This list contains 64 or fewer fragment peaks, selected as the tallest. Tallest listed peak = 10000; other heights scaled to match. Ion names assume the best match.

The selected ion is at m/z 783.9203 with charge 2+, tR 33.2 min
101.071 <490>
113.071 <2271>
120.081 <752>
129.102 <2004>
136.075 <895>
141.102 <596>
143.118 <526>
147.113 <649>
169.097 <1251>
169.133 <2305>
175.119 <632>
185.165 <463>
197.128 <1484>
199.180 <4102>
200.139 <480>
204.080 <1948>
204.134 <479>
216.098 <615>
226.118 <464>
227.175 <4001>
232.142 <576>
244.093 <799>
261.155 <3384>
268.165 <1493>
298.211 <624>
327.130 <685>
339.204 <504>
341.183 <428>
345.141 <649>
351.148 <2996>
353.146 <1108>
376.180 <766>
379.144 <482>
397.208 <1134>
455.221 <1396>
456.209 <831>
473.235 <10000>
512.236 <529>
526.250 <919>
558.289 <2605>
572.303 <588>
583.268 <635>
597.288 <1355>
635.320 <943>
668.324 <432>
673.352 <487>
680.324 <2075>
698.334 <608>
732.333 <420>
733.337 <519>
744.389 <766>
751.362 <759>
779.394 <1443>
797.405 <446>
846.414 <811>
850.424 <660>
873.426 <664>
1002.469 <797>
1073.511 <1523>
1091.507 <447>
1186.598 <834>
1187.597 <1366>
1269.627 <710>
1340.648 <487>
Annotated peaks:
147.11: y(1)
261.16: y(2)
376.18: y(3)
473.24: y(4)
572.30: y(5)
673.35: y(6)
744.39: y(7)
873.43: y(8)
1002.47: y(9)
1073.51: y(10)
1269.63: y(12)
635.32: y(12)^2
227.18: b(2)
298.21: b(3)
129.10: y(1)-H2O
455.22: y(4)-H2O
456.21: y(4)-NH3
199.18: a(2)
141.10: AP-CO internal
169.10: AP internal
169.13: PV-CO internal
197.13: PV internal
268.17: APV internal
327.13: PN(deam)N internal
339.20: APVA internal
397.21: PVAE internal
526.25: PVAEE internal
597.29: PVAEEA internal
Assignment: LIAPVAEEATVPN(deam)NK, 90%; else LIAPVAEEATVPNN(deam)K, 5%
Elemental formula: C69H115N17O24; Matched intensity: 59%; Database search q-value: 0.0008; From protein: L-lactate dehydrogenase (LDHB, A0A3Q2LJK9); Residues whose order the peaks leave open: P4-V5

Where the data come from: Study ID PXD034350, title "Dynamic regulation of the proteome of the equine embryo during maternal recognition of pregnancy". The sample derives from Equus caballus. Recorded for this sample: material: embryo (conceptus). Enzyme: trypsin. Mass spectrometer: Q Exactive HF. Fragmentation method: HCD.